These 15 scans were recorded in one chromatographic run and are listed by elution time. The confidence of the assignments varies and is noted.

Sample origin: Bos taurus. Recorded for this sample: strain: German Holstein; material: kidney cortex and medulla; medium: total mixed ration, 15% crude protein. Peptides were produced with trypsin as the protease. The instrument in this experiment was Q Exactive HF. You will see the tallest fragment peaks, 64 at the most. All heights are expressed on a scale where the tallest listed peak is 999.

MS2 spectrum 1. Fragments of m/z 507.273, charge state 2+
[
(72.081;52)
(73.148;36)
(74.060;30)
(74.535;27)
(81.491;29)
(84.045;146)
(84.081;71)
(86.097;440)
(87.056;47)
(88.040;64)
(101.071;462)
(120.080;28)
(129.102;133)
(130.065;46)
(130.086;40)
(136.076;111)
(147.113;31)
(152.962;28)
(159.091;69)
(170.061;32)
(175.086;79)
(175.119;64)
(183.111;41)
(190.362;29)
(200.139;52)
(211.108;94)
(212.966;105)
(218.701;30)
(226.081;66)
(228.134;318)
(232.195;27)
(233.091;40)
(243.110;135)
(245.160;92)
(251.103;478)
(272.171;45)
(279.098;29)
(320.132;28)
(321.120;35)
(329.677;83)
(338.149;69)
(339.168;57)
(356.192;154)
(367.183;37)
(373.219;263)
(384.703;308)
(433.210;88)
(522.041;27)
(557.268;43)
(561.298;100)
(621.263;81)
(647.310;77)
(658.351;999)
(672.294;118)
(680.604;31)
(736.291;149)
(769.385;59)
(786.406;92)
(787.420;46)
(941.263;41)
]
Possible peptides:
  LNQPSTPTR, 75%
Fragment assignments:
[
(72.081;52) = ?
(73.148;36) = ?
(74.060;30) = Imm-T
(74.535;27) = ?
(81.491;29) = ?
(84.045;146) = Imm-Q-NH3
(84.081;71) = ?
(86.097;440) = Imm-L/I
(87.056;47) = Imm-N
(88.040;64) = ?
(101.071;462) = Imm-Q
(120.080;28) = ?
(129.102;133) = ?
(130.065;46) = ?
(130.086;40) = ?
(136.076;111) = ?
(147.113;31) = ?
(152.962;28) = ?
(159.091;69) = ?
(170.061;32) = ?
(175.086;79) = ?
(175.119;64) = y1
(183.111;41) = ?
(190.362;29) = ?
(200.139;52) = a2
(211.108;94) = b2-NH3
(212.966;105) = ?
(218.701;30) = ?
(226.081;66) = ?
(228.134;318) = b2
(232.195;27) = ?
(233.091;40) = ?
(243.110;135) = int(NQ)
(245.160;92) = ?
(251.103;478) = ?
(272.171;45) = ?
(279.098;29) = ?
(320.132;28) = ?
(321.120;35) = ?
(329.677;83) = y6++
(338.149;69) = ?
(339.168;57) = b3-NH3
(356.192;154) = b3
(367.183;37) = ?
(373.219;263) = y3
(384.703;308) = y7-H2O++
(433.210;88) = ?
(522.041;27) = ?
(557.268;43) = ?
(561.298;100) = y5
(621.263;81) = ?
(647.310;77) = ?
(658.351;999) = y6
(672.294;118) = ?
(680.604;31) = ?
(736.291;149) = ?
(769.385;59) = y7-NH3
(786.406;92) = y7
(787.420;46) = ?
(941.263;41) = ?
]

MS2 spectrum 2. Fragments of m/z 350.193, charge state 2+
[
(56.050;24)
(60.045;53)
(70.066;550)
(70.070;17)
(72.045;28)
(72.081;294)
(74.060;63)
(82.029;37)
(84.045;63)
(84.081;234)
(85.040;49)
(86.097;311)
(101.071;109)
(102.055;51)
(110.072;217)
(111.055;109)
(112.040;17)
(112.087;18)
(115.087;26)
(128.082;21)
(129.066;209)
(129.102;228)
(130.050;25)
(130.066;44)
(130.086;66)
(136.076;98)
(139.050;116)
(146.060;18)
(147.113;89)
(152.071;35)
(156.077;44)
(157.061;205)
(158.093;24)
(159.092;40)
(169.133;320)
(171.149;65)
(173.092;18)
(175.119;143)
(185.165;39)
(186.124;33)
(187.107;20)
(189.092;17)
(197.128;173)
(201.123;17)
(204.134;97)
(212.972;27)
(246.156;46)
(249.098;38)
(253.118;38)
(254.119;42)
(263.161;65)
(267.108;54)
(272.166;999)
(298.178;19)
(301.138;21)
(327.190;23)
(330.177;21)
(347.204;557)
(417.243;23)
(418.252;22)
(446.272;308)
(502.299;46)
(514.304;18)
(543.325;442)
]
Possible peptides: unassigned

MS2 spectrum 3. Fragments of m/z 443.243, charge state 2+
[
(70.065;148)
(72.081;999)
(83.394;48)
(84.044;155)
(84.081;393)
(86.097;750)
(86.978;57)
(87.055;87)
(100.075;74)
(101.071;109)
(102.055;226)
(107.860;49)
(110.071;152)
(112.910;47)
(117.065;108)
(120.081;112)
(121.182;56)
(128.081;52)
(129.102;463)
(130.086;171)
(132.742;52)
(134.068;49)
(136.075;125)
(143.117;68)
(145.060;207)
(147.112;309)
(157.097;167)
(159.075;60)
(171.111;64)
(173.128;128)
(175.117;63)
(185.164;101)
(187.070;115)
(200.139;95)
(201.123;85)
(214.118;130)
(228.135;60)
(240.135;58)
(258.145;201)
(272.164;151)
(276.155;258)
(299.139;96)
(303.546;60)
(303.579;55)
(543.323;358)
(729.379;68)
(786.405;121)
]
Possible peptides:
  VGGEPGITR, 70%
Fragment assignments:
[
(70.065;148) = Imm-P
(72.081;999) = Imm-V
(83.394;48) = ?
(84.044;155) = Imm-E-H2O
(84.081;393) = ?
(86.097;750) = Imm-L/I
(86.978;57) = ?
(87.055;87) = ?
(100.075;74) = ?
(101.071;109) = ?
(102.055;226) = Imm-E
(107.860;49) = ?
(110.071;152) = ?
(112.910;47) = ?
(117.065;108) = ?
(120.081;112) = ?
(121.182;56) = ?
(128.081;52) = ?
(129.102;463) = a2
(130.086;171) = ?
(132.742;52) = ?
(134.068;49) = ?
(136.075;125) = ?
(143.117;68) = int(GI-CO)
(145.060;207) = ?
(147.112;309) = ?
(157.097;167) = b2
(159.075;60) = int(GE-CO)
(171.111;64) = int(GI)
(173.128;128) = ?
(175.117;63) = y1
(185.164;101) = ?
(187.070;115) = int(GE)
(200.139;95) = ?
(201.123;85) = ?
(214.118;130) = b3
(228.135;60) = ?
(240.135;58) = ?
(258.145;201) = ?
(272.164;151) = y5++
(276.155;258) = ?
(299.139;96) = ?
(303.546;60) = ?
(303.579;55) = ?
(543.323;358) = y5
(729.379;68) = y7
(786.405;121) = y8
]

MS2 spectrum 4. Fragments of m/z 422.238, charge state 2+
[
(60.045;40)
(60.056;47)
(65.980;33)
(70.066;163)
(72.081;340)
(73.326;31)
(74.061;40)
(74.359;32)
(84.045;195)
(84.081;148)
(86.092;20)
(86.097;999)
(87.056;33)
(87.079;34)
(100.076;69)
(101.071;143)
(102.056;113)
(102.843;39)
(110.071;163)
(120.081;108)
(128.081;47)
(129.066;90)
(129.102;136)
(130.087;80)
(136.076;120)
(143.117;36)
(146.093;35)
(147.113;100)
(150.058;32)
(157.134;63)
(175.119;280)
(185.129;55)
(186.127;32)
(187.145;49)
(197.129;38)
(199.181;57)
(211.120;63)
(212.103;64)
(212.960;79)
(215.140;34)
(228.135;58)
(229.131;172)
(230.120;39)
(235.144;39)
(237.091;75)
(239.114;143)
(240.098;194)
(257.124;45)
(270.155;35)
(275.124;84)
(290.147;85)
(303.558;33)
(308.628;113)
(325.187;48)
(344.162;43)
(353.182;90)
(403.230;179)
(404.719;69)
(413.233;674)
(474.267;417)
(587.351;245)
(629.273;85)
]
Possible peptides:
  QQIALDR, 80%
Fragment assignments:
[
(60.045;40) = ?
(60.056;47) = ?
(65.980;33) = ?
(70.066;163) = ?
(72.081;340) = ?
(73.326;31) = ?
(74.061;40) = ?
(74.359;32) = ?
(84.045;195) = Imm-Q-NH3
(84.081;148) = ?
(86.092;20) = ?
(86.097;999) = Imm-L/I
(87.056;33) = ?
(87.079;34) = ?
(100.076;69) = ?
(101.071;143) = a1
(102.056;113) = ?
(102.843;39) = ?
(110.071;163) = ?
(120.081;108) = ?
(128.081;47) = ?
(129.066;90) = ?
(129.102;136) = ?
(130.087;80) = ?
(136.076;120) = ?
(143.117;36) = ?
(146.093;35) = ?
(147.113;100) = ?
(150.058;32) = ?
(157.134;63) = int(IA-CO)
(175.119;280) = y1
(185.129;55) = int(IA)
(186.127;32) = ?
(187.145;49) = ?
(197.129;38) = ?
(199.181;57) = ?
(211.120;63) = ?
(212.103;64) = ?
(212.960;79) = ?
(215.140;34) = ?
(228.135;58) = ?
(229.131;172) = a2
(230.120;39) = ?
(235.144;39) = ?
(237.091;75) = ?
(239.114;143) = b2-H2O
(240.098;194) = b2-NH3
(257.124;45) = b2
(270.155;35) = ?
(275.124;84) = ?
(290.147;85) = y2
(303.558;33) = ?
(308.628;113) = ?
(325.187;48) = ?
(344.162;43) = ?
(353.182;90) = b3-NH3
(403.230;179) = y3
(404.719;69) = ?
(413.233;674) = precursor-H2O++
(474.267;417) = y4
(587.351;245) = y5
(629.273;85) = ?
]

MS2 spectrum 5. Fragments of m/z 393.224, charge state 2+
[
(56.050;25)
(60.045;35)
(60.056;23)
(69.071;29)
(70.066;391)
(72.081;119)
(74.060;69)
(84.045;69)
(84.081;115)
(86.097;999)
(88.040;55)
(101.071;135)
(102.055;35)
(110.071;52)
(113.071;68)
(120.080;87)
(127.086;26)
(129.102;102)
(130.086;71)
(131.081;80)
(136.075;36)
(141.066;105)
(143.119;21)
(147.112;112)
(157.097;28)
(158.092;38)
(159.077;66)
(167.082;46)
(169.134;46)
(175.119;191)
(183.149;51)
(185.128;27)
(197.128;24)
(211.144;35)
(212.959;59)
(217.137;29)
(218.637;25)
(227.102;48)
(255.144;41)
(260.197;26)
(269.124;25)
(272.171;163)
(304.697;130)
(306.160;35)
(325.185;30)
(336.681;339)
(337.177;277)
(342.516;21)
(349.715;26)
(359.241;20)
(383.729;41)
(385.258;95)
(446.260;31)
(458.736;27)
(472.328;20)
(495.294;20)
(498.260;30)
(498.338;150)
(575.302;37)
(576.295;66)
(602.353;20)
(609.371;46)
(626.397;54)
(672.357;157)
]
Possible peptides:
  LPEDALK, 35%
  IPELGEK, 30%
More than one peptide fits the precursor and some of the fragments.
Fragment assignments (first sequence):
[
(56.050;25) = ?
(60.045;35) = ?
(60.056;23) = ?
(69.071;29) = ?
(70.066;391) = Imm-P
(72.081;119) = ?
(74.060;69) = ?
(84.045;69) = Imm-E-H2O
(84.081;115) = Imm-K-NH3
(86.097;999) = Imm-L/I
(88.040;55) = Imm-D
(101.071;135) = ?
(102.055;35) = Imm-E
(110.071;52) = ?
(113.071;68) = ?
(120.080;87) = ?
(127.086;26) = ?
(129.102;102) = y1-H2O
(130.086;71) = y1-NH3
(131.081;80) = ?
(136.075;36) = ?
(141.066;105) = ?
(143.119;21) = ?
(147.112;112) = y1
(157.097;28) = ?
(158.092;38) = ?
(159.077;66) = ?
(167.082;46) = ?
(169.134;46) = ?
(175.119;191) = ?
(183.149;51) = a2
(185.128;27) = int(AL)
(197.128;24) = ?
(211.144;35) = b2
(212.959;59) = ?
(217.137;29) = ?
(218.637;25) = ?
(227.102;48) = int(PE)
(255.144;41) = ?
(260.197;26) = y2
(269.124;25) = ?
(272.171;163) = ?
(304.697;130) = ?
(306.160;35) = ?
(325.185;30) = ?
(336.681;339) = y6++
(337.177;277) = ?
(342.516;21) = ?
(349.715;26) = ?
(359.241;20) = ?
(383.729;41) = ?
(385.258;95) = ?
(446.260;31) = y4
(458.736;27) = ?
(472.328;20) = ?
(495.294;20) = ?
(498.260;30) = ?
(498.338;150) = ?
(575.302;37) = y5
(576.295;66) = ?
(602.353;20) = ?
(609.371;46) = ?
(626.397;54) = ?
(672.357;157) = y6
]

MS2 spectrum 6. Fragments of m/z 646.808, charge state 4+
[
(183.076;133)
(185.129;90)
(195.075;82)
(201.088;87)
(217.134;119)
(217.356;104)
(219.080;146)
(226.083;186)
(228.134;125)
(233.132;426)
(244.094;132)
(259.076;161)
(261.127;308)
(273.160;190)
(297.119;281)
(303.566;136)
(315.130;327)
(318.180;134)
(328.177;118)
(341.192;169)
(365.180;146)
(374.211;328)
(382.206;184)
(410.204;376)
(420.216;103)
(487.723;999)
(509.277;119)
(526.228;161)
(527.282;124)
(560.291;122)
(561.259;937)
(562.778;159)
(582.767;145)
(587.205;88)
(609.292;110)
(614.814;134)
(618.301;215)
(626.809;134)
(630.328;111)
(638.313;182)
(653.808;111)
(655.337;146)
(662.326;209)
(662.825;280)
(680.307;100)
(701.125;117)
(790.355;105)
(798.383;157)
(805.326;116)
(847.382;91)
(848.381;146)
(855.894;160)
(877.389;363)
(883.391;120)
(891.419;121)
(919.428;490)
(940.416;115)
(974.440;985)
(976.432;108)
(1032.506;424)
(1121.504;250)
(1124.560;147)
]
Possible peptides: no confident match

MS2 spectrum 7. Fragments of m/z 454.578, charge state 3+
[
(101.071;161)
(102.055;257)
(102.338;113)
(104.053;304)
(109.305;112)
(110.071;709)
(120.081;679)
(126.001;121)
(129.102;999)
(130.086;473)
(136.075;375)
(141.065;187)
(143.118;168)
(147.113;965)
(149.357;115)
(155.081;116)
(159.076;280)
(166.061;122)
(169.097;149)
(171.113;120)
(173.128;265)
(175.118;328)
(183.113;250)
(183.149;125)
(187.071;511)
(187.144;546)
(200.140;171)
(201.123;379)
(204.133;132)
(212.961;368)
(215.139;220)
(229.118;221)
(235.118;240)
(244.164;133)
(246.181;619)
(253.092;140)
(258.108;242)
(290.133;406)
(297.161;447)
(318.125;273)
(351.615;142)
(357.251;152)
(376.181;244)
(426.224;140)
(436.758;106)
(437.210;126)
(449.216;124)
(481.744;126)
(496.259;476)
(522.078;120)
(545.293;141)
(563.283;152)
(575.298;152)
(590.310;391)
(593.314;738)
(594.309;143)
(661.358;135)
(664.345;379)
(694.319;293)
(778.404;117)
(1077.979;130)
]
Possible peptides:
  LDVGEAIAPPSHR, 75%
Fragment assignments:
[
(101.071;161) = ?
(102.055;257) = Imm-E
(102.338;113) = ?
(104.053;304) = ?
(109.305;112) = ?
(110.071;709) = Imm-H
(120.081;679) = ?
(126.001;121) = ?
(129.102;999) = ?
(130.086;473) = ?
(136.075;375) = ?
(141.065;187) = ?
(143.118;168) = ?
(147.113;965) = ?
(149.357;115) = ?
(155.081;116) = ?
(159.076;280) = ?
(166.061;122) = ?
(169.097;149) = ?
(171.113;120) = ?
(173.128;265) = ?
(175.118;328) = y1
(183.113;250) = ?
(183.149;125) = ?
(187.071;511) = ?
(187.144;546) = ?
(200.140;171) = ?
(201.123;379) = a2
(204.133;132) = ?
(212.961;368) = ?
(215.139;220) = ?
(229.118;221) = b2
(235.118;240) = ?
(244.164;133) = ?
(246.181;619) = ?
(253.092;140) = ?
(258.108;242) = int(GEA)
(290.133;406) = ?
(297.161;447) = y5++
(318.125;273) = ?
(351.615;142) = ?
(357.251;152) = ?
(376.181;244) = ?
(426.224;140) = ?
(436.758;106) = ?
(437.210;126) = ?
(449.216;124) = ?
(481.744;126) = ?
(496.259;476) = y4
(522.078;120) = ?
(545.293;141) = ?
(563.283;152) = ?
(575.298;152) = y5-H2O
(590.310;391) = ?
(593.314;738) = y5
(594.309;143) = b12++
(661.358;135) = ?
(664.345;379) = y6
(694.319;293) = ?
(778.404;117) = ?
(1077.979;130) = ?
]

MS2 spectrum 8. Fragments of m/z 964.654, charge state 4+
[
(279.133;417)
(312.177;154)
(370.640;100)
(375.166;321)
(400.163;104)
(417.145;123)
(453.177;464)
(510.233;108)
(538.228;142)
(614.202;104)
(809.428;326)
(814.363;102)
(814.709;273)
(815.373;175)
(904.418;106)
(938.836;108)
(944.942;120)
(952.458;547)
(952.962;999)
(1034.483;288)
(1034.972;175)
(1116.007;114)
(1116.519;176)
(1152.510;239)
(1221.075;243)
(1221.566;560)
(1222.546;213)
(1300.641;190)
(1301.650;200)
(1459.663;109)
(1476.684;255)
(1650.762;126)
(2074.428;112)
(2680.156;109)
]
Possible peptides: none found

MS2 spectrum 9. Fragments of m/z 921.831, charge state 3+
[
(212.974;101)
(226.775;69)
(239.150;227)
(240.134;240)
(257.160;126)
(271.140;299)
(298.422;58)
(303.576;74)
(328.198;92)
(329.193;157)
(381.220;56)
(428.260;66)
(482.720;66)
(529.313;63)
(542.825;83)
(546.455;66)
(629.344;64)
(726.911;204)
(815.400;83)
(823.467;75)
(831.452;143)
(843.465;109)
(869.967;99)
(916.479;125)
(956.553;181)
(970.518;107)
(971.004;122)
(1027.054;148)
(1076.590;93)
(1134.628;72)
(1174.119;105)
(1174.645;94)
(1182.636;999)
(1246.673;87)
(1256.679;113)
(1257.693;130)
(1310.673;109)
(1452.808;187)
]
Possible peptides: unassigned

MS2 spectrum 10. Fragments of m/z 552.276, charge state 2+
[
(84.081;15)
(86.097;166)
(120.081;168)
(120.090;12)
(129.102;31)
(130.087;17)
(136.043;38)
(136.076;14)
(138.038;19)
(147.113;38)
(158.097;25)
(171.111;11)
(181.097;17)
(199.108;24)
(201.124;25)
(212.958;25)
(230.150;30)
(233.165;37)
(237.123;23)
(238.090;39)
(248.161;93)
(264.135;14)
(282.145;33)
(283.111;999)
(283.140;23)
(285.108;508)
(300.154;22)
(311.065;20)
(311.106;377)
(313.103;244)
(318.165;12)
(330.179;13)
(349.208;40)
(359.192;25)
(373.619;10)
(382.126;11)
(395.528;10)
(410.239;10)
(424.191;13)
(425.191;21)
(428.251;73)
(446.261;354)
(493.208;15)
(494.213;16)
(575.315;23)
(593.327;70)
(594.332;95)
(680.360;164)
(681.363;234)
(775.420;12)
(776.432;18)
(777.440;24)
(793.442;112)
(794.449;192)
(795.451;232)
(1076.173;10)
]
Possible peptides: unassigned

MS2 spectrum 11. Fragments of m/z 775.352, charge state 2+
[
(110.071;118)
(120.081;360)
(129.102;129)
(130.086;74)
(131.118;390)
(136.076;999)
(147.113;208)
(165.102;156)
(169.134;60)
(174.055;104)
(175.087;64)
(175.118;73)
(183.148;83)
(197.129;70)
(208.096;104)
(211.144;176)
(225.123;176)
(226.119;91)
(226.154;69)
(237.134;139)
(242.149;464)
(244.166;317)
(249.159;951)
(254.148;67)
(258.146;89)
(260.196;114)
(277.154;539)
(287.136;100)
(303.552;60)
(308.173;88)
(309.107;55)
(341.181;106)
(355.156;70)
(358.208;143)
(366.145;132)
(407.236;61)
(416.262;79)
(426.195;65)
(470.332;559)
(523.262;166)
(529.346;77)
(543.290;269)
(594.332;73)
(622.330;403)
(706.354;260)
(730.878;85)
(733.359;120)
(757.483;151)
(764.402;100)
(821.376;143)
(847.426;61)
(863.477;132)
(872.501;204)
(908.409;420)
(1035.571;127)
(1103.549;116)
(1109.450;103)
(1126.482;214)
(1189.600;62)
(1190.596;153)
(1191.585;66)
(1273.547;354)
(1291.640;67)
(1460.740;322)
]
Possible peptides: unknown

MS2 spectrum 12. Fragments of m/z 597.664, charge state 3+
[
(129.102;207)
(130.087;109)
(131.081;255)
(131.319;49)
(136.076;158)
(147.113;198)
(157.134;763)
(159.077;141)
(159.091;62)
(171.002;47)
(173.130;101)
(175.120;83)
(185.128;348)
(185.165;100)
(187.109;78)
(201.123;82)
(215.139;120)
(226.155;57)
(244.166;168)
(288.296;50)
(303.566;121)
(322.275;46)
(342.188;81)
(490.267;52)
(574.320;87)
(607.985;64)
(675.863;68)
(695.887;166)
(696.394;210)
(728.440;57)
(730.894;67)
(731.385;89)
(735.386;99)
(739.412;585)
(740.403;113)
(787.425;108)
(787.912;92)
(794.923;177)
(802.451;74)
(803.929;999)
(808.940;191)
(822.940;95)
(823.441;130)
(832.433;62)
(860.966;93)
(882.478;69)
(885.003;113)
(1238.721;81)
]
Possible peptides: no confident match

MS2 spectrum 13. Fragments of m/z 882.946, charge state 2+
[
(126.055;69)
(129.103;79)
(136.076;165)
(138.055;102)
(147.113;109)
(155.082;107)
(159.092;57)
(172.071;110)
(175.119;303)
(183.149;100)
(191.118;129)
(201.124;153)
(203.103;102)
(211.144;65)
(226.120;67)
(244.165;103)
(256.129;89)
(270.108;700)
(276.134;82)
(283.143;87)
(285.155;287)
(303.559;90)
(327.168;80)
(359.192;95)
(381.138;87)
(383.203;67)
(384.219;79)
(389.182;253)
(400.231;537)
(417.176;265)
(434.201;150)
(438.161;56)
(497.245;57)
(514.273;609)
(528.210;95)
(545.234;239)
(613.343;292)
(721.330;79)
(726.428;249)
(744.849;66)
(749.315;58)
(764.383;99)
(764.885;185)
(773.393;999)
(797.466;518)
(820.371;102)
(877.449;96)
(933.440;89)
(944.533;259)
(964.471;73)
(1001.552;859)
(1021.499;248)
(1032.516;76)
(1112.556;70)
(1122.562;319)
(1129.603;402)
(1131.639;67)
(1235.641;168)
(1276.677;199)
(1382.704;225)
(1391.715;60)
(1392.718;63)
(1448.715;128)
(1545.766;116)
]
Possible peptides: unidentified
Several fragments fit a peptide of similar m/z: FAPGDFQGFALVNPQR (2+, m/z 882.44): y1 175.12, y3 400.23, y4 514.27, y5 613.34, y6 726.43, y7 797.47, y8 944.53, y9 1001.55, y11 1276.68, y12 1391.72

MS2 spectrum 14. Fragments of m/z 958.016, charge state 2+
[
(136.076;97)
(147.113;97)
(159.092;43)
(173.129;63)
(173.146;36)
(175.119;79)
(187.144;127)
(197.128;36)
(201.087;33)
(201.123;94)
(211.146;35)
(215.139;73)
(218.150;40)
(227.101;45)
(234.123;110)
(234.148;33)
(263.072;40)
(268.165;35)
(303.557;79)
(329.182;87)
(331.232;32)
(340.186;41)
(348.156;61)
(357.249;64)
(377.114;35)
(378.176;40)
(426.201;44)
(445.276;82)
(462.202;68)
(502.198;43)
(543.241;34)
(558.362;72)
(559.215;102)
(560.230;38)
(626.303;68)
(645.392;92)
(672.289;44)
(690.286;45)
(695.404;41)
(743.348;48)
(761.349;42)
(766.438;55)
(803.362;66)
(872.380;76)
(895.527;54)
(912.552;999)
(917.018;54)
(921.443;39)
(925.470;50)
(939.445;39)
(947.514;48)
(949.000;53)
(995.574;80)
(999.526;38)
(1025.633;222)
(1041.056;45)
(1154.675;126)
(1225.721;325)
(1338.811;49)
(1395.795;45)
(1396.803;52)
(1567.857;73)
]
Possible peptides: unassigned

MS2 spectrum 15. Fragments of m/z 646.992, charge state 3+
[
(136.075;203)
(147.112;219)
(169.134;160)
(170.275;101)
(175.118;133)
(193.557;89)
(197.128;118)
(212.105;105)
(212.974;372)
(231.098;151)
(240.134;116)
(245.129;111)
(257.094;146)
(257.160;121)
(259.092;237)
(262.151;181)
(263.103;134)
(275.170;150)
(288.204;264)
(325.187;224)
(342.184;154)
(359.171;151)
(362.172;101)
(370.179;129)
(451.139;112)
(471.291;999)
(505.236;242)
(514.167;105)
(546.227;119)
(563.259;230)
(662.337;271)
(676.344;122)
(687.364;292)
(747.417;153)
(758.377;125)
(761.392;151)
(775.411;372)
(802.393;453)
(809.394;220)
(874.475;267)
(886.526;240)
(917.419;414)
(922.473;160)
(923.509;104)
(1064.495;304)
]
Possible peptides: no reliable match